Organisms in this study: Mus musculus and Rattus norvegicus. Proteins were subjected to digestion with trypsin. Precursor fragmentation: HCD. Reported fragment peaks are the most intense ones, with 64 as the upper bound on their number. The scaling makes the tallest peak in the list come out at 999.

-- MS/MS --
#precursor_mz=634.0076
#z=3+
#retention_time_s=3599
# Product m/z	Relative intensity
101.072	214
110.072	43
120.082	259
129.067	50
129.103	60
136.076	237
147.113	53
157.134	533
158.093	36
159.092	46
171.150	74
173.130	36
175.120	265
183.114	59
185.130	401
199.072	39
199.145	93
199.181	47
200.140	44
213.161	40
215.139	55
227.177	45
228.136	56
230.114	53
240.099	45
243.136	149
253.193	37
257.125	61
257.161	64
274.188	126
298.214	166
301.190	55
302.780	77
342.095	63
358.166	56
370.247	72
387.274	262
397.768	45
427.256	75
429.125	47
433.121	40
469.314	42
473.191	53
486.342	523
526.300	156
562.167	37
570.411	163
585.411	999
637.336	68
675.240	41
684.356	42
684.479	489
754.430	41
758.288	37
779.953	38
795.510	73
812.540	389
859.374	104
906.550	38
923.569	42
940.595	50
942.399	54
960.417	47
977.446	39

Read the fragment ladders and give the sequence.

A neutral mass of 1899.001 Da follows from the precursor at m/z 634.0076 with charge 3+.

From the C-terminus, the y series, with water plus one proton (19.018) as its origin:
y1 175.120: +156.102 = R
y2 274.188: +99.068 = V
y3 387.274: +113.086 = L/I
y4 486.342: +99.068 = V
y5 585.411: +99.069 = V
y6 684.479: +99.068 = V
y7 812.540: +128.061 = Q
y8 940.595: +128.055 = Q
From the last y ion to the whole peptide (MH+): 959.41 = unidentified residues

b ions read from the N-terminal end; the starting point is a proton (1.007):
b2 185.130: +184.123 = possibly A + L/I (order not shown)
b3 298.214: +113.084 = L/I
b4 427.256: +129.042 = E
b ion 859.374: +432.118 = unidentified residues
b ion 960.417: +101.043 = T

So far the sequence reads {184.123}LE{432.118}TQQVVVLVR, with masses in place of the unread parts. I and L are not distinguished.

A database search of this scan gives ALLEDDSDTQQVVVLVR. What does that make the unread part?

AL weighs 184.121, for the gap of 184.123.
DDSD weighs 432.113, for the gap of 432.118.
The whole peptide comes to 1898.995 Da, against 1899.001 measured.

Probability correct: 0.99
Fragment annotation:
175.120 → y1 +R
274.188 → y2 +V
387.274 → y3 +L
486.342 → y4 +V
585.411 → y5 +V
684.479 → y6 +V
812.540 → y7 +Q
940.595 → y8 +Q
185.130 → b2 +AL
298.214 → b3 +L
427.256 → b4 +E
859.374 → b8
960.417 → b9 +T
158.093 → y1-NH3
257.161 → y2-NH3
370.247 → y3-NH3
469.314 → y4-NH3
795.510 → y7-NH3
923.569 → y8-NH3
157.134 → a2
171.150 → VV-CO internal
199.145 → VV internal
199.181 → LL-CO internal
200.140 → QV-CO internal
213.161 → VL internal
215.139 → LE-CO internal
227.177 → LL internal
228.136 → QV internal
230.114 → TQ internal
243.136 → LE internal
257.125 → QQ internal
433.121 → DDSD internal
473.191 → LEDD internal
101.072 → immonium Q